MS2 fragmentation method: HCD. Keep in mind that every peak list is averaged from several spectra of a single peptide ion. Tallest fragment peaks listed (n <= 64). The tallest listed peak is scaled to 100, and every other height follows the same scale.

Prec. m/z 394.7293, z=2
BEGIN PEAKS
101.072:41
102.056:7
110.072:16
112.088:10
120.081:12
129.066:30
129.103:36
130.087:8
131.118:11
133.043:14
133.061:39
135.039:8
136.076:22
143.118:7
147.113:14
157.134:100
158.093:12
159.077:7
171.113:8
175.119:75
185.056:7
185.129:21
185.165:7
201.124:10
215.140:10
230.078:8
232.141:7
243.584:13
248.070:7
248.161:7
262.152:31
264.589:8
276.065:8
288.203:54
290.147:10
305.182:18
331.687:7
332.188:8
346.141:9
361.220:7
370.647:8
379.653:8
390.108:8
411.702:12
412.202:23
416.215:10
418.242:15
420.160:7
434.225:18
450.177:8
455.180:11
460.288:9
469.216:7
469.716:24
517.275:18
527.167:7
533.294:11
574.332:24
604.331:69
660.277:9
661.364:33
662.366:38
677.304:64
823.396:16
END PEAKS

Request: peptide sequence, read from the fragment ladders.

The 2+ precursor at m/z 394.7293 corresponds to a neutral mass of 787.444 Da.

y series, reading in from the C-terminus, initial value water plus a proton (19.018):
y1 147.113: +128.095 = K
y2 248.161: +101.048 = T
y3 305.182: +57.021 = G
y4 434.225: +129.043 = E
y5 533.294: +99.069 = V
y6 604.331: +71.037 = A
The whole peptide (MH+) lies 184.12 above the last y ion, matching tentatively A + L/I, order unknown

Result: [184.12]AVEGTK, incomplete where a mass is shown.

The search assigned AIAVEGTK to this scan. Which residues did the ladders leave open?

184.12 Da is AI, whose residues add up to 184.121.
The peptide's calculated mass is 787.444 Da.

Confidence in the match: 0.99
Assignments: 102.06 immonium E | 129.10 y1-H2O | 130.09 y1-NH3 | 147.11 y1 | 157.13 a2 | 185.13 b2 | 248.16 y2 | 305.18 y3 | 416.22 y4-H2O | 434.23 y4 | 533.29 y5 | 604.33 y6